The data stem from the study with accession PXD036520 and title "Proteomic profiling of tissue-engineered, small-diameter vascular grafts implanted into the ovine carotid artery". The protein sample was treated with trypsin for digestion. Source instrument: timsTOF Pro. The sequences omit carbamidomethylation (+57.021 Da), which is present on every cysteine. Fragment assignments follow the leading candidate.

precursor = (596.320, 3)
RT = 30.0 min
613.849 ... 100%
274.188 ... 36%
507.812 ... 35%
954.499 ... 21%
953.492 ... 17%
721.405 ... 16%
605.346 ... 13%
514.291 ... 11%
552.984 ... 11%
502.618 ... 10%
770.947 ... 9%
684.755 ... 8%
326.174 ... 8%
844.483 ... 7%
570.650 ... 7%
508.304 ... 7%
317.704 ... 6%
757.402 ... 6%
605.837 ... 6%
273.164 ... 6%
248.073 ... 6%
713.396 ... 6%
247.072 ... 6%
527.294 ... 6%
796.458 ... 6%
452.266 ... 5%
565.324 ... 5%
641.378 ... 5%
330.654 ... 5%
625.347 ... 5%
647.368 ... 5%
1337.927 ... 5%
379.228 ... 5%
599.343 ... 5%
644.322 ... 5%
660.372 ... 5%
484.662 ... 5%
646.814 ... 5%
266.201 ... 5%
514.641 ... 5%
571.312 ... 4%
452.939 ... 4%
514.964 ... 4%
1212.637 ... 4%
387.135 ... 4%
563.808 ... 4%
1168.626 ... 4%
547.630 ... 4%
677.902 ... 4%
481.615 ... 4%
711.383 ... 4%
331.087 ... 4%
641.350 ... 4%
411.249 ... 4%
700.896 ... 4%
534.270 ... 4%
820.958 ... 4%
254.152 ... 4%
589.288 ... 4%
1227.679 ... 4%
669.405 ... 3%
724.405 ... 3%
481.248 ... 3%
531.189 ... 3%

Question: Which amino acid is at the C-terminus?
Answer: The residue is arginine (R).

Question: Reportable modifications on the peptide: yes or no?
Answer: No, none to report.

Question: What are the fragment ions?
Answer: b2+ 247.072, y4++ 273.164, y2+ 274.188, internal-PDL 326.174, y9++ 507.812, y4-H2O+ 527.294, y10++ 565.324, y11-NH3++ 605.346, y11++ 613.849, y5-NH3+ 641.378, y12++ 677.902, y13++ 721.405, b14++ 757.402, y14++ 770.947

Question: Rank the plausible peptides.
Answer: MDVSKPDLTAALRDVR - 0.99

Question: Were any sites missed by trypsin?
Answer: Missed after R13; count 1.

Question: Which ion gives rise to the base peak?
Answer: The peak at m/z 613.849 belongs to y11++, i.e. the last 11 residues (PDLTAALRDVR), charge 2+.

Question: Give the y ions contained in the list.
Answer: y2, y4, y9, y10, y11, y12, y13 and y14.

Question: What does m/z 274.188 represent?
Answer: At m/z 274.188 the ion is y2+, which denotes the last 2 residues (VR), charge 1+.